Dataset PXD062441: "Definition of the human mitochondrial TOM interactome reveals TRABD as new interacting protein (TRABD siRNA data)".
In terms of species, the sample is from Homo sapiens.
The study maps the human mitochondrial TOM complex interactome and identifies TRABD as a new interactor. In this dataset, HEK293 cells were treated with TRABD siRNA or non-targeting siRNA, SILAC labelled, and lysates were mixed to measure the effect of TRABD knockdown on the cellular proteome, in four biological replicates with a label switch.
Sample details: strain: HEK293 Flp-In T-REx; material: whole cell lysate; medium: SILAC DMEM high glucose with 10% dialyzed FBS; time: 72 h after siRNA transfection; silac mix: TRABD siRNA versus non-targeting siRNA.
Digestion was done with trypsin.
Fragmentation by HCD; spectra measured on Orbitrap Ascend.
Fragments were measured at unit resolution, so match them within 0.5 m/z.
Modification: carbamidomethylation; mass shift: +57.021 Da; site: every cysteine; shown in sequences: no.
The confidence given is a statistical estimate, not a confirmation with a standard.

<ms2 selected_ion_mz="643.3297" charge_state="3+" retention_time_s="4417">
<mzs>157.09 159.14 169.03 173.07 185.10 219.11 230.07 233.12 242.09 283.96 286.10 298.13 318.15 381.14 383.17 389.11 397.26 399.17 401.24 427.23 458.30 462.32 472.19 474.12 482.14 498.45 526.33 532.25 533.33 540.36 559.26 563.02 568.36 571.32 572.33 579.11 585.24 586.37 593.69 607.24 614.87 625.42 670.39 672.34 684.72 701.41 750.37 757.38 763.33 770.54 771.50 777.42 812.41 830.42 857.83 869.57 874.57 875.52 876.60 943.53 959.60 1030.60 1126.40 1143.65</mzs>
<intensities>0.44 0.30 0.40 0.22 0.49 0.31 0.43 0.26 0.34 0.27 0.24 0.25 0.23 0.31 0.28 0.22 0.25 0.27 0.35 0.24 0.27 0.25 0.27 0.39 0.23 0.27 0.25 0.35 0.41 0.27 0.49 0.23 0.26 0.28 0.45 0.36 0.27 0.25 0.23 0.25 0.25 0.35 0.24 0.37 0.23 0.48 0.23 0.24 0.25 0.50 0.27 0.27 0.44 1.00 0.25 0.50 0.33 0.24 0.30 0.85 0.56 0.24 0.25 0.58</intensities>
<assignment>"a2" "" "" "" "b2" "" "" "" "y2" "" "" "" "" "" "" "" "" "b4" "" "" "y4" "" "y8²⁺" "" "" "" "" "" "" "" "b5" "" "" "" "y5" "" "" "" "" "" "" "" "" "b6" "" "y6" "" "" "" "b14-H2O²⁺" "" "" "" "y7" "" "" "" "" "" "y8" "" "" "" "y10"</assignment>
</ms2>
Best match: AIVDCIISIIEENSESK[+8.0142] (confident)
PTMs: a heavy SILAC label on K17 | Chemical formula: C75[13C]6H138N18[15N]2O31S | Theoretical neutral mass: 1926.9700 Da | Share of listed intensity explained: 32% | Cleavages seen: 11 of 16 | From protein: Coatomer subunit gamma-1 (COPG1, Q9Y678) | Observed mass: 1926.967 Da | Order not fixed by the main ion series: A1-I2, V3-D4, S8-I9, S14-E15, S16-K17